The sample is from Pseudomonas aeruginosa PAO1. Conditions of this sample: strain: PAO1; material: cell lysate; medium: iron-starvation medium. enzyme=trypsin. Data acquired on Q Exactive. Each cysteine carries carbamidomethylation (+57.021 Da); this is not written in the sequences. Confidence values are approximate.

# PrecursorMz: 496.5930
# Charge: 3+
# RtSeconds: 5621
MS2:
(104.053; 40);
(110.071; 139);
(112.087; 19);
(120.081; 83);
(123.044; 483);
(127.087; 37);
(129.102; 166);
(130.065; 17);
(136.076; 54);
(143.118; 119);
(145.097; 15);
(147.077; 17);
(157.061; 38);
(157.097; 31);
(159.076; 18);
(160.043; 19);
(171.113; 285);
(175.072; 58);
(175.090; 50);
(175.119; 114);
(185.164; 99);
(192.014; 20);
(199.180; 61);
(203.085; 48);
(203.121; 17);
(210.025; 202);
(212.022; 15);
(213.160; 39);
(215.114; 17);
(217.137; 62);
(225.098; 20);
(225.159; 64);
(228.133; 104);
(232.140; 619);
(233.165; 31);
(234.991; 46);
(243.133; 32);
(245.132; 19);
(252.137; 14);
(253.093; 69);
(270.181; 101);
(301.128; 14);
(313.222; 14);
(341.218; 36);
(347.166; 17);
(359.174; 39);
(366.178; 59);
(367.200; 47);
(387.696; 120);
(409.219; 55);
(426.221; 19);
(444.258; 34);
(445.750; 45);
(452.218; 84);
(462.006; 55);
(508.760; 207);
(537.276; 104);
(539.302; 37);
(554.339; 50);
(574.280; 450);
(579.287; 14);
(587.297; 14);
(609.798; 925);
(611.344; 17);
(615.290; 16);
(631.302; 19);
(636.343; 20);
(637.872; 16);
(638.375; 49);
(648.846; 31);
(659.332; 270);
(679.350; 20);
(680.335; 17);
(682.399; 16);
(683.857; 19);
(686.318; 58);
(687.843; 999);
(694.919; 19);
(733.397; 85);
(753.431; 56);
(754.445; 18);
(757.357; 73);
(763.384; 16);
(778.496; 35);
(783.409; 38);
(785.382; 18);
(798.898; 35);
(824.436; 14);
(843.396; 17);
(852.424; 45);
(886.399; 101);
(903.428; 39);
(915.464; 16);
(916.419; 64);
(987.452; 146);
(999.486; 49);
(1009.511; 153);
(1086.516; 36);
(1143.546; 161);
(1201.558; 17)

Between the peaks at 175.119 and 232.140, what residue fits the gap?
Difference 57.021, in line with glycine (G) (residue mass 57.021).

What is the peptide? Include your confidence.
IGVAMIEAAERDGR
Est. probability: 99%

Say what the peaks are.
[(104.053, "immonium M"), (112.087, "immonium R-NH3"), (129.102, "internal GV-CO"), (143.118, "a2"), (157.097, "internal GV"), (171.113, "b2"), (175.090, "internal AM-CO"), (175.119, "y1"), (203.085, "internal AM"), (215.114, "y2-NH3"), (217.137, "internal MI-CO"), (228.133, "internal GVA"), (232.140, "y2"), (243.133, "y4-H2O 2+"), (245.132, "internal MI"), (252.137, "y4 2+"), (270.181, "b3"), (313.222, "a4"), (341.218, "b4"), (347.166, "y3"), (359.174, "internal GVAM"), (387.696, "y7 2+"), (452.218, "y8 2+"), (508.760, "y9 2+"), (574.280, "y10 2+"), (609.798, "y11 2+"), (615.290, "y5-NH3"), (659.332, "y12 2+"), (686.318, "y6-NH3"), (687.843, "y13 2+"), (757.357, "y7-NH3"), (886.399, "y8-NH3"), (903.428, "y8"), (999.486, "y9-NH3"), (1201.558, "y11-NH3")]

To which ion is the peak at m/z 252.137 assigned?
The peak at m/z 252.137 is y4 2+: the last 4 residues (RDGR), charge 2+.

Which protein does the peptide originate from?
Cysteine synthase B (PA0399, Q9I6A1), residues 48 to 61.

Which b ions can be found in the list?
b2, b3 and b4.